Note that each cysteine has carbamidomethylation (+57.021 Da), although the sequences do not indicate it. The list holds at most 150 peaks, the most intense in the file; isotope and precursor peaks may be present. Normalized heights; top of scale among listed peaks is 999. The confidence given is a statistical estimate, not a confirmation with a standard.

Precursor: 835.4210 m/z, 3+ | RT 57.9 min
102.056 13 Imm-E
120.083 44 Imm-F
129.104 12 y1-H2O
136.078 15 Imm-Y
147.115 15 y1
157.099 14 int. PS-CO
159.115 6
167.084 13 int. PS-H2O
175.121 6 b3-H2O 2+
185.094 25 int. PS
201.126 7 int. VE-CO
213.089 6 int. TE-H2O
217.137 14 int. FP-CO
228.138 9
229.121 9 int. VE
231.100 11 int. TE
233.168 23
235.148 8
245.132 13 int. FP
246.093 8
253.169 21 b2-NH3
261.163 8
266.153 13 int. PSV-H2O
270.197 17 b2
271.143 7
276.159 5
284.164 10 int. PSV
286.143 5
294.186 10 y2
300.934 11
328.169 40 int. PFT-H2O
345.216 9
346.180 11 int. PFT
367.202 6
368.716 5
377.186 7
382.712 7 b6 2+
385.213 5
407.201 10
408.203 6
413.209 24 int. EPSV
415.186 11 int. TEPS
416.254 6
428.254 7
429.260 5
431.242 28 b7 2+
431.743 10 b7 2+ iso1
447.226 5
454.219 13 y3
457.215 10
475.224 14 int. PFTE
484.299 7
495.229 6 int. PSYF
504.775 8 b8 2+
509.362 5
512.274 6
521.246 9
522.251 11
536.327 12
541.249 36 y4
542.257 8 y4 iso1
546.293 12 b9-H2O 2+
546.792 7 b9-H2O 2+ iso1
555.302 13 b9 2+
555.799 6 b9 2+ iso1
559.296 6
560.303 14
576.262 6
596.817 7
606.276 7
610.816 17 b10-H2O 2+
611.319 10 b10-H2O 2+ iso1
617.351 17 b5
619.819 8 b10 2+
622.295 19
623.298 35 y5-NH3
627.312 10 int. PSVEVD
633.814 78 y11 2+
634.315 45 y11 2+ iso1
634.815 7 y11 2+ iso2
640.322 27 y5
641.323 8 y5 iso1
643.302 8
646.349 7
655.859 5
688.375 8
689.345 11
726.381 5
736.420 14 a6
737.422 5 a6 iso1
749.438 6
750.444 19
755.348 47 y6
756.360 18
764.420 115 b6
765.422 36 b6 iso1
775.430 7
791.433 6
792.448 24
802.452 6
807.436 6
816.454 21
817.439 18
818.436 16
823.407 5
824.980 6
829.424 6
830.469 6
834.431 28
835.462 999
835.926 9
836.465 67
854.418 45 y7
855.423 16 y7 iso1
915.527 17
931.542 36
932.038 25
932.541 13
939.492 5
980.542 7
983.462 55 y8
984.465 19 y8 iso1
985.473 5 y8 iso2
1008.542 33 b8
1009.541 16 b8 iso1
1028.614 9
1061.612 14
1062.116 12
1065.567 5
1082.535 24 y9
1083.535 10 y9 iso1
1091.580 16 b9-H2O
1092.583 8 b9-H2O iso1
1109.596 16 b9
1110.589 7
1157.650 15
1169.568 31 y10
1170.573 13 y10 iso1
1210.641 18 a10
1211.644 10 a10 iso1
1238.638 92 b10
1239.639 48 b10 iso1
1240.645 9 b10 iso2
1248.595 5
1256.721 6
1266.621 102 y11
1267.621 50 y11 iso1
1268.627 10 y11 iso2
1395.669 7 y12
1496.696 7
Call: LRPSYFPFTEPSVEVDVSCFK
Conf.: 99%
Molecular formula: C116H170N26O34S
Precursor error: +12.7 ppm
Share of listed intensity explained: 48%
Backbone bonds with an ion: 17 of 20

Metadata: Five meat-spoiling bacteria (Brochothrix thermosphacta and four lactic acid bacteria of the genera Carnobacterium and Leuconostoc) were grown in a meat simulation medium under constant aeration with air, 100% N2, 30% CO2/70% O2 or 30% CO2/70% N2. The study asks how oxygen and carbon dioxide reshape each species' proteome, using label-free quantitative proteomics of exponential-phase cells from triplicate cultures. Recorded for this sample: material: bacterial cells; medium: meat simulation medium; time: exponential growth phase. For digestion, trypsin was used. Mass spectrometer: Q Exactive HF-X. Fragmentation method: HCD.